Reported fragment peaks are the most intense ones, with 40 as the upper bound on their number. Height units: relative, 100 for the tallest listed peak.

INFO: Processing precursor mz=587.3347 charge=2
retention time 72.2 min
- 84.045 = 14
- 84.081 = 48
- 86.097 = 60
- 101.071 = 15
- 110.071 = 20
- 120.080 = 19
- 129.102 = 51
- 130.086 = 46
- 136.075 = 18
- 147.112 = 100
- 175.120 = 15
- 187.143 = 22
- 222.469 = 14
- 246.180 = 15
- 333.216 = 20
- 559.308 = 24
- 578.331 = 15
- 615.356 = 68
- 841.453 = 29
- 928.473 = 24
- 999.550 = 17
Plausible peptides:
  RTPFIPESVK | 0.90
Modified residues: none
Formula: C54H88N14O15
Mass error: -0.4 ppm
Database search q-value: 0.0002
Species: Saccharomyces cerevisiae
Order taken from the database: R1-I5, P6-E7
Assigned peaks: [(84.045, "immonium E-H2O"), (84.081, "immonium K-NH3"), (86.097, "immonium L/I"), (120.080, "immonium F"), (129.102, "y1-H2O"), (130.086, "y1-NH3"), (147.112, "y1"), (246.180, "y2"), (333.216, "y3"), (559.308, "y5"), (578.331, "parent-H2O 2+"), (615.356, "b5"), (841.453, "b7"), (928.473, "b8"), (999.550, "y9-H2O")]

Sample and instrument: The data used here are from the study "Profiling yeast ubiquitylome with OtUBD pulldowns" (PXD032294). The sample was obtained from Saccharomyces cerevisiae. Sample conditions: material: whole cell lysate, affinity pulldown eluate; medium: YPD; time: mid-exponential phase. Cleavage enzyme: trypsin. Spectrometer: Q Exactive.